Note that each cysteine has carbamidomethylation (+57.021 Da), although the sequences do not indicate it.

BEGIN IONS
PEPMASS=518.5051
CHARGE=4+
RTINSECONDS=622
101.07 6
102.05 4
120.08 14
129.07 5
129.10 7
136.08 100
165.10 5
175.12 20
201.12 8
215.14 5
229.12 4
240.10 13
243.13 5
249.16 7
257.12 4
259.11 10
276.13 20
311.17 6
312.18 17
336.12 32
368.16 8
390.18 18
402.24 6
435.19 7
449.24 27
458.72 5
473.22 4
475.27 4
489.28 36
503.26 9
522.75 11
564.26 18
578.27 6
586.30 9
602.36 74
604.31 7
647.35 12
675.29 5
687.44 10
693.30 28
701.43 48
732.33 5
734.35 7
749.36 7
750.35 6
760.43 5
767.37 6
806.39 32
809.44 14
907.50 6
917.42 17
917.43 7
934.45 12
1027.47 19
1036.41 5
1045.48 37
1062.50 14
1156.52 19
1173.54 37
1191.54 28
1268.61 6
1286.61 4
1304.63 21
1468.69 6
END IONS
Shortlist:
- FQNLTYLEQQLEDHHR | 0.99
Mods: none
Formula: C91H135N27O29
Calculated mass: 2069.9919 Da
Cleavages seen: 14 of 15
What each peak is:
ion	m/z
y1	175.12
y2	312.18
y3	449.24
y4	564.26
y5	693.30
y6	806.39
y7	934.45
y8	1062.50
y9	1191.54
y10	1304.63
y11^2	734.35
b2	276.13
b3	390.18
b4	503.26
b5	604.31
b6	767.37
y5-18	675.29
y7-17	917.42
y7-18^2	458.72
y8-17	1045.48
y8-18^2	522.75
y9-18	1173.54
y10-18	1286.61
b2-17	259.11
b5-18	586.30
b6-18	749.36
b6-17	750.35
a4	475.27
LT internal	215.14
LE internal	243.13
QQ internal	257.12
imm. Q	101.07
imm. E	102.05
imm. F	120.08
imm. Y	136.08

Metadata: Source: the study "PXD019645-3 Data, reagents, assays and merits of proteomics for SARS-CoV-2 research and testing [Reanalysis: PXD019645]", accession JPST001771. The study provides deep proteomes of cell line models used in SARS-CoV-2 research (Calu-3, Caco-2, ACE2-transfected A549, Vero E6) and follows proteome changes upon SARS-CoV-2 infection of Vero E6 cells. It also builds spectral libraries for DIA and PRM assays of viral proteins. Sample conditions: material: cells. The peptides come from proteins digested with trypsin. The experiment used Orbitrap Fusion Lumos as its mass spectrometer.